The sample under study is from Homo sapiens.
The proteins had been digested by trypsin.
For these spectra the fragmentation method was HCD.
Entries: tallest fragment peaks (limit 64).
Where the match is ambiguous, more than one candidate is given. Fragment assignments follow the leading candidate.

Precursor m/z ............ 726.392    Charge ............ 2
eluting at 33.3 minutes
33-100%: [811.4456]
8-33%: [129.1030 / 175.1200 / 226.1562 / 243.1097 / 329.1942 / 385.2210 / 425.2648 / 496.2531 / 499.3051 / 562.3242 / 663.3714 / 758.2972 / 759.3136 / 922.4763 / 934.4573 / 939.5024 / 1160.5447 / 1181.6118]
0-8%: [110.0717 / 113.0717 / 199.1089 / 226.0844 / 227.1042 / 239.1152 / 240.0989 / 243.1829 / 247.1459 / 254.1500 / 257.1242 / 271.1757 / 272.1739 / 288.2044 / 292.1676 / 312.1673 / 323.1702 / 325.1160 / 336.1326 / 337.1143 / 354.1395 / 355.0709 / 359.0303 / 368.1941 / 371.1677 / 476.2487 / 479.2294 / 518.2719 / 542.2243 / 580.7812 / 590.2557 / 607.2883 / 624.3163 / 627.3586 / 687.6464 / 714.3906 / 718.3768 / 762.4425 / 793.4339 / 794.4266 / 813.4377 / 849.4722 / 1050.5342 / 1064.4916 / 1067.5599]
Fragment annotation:
175.1200	y1
272.1739	y2
329.1942	y3
499.3051	y5
627.3586	y6
714.3906	y7
811.4456	y8
939.5024	y9
1067.5599	y10
1181.6118	y11
271.1757	b2
385.2210	b3
312.1673	y3-NH3
793.4339	y8-H2O
794.4266	y8-NH3
922.4763	y9-NH3
1050.5342	y10-NH3
254.1500	b2-NH3
368.1941	b3-NH3
496.2531	b4-NH3
624.3163	b5-NH3
243.1829	a2
243.1097	internal NQ
257.1242	internal QQ
371.1677	internal NQQ
Ranked matches:
1. R[+0.9840]LNQQPSQGLGPR (prob. 0.98)
Formula: C60H102N22O20 | Theoretical neutral mass: 1450.7641 Da | Explained intensity: 50% | Backbone bonds with an ion: 10 of 12 | Source protein: Guanine nucleotide-binding protein-like 1 (GNL1, P36915) | Order taken from the database: R1-L2, G9-L10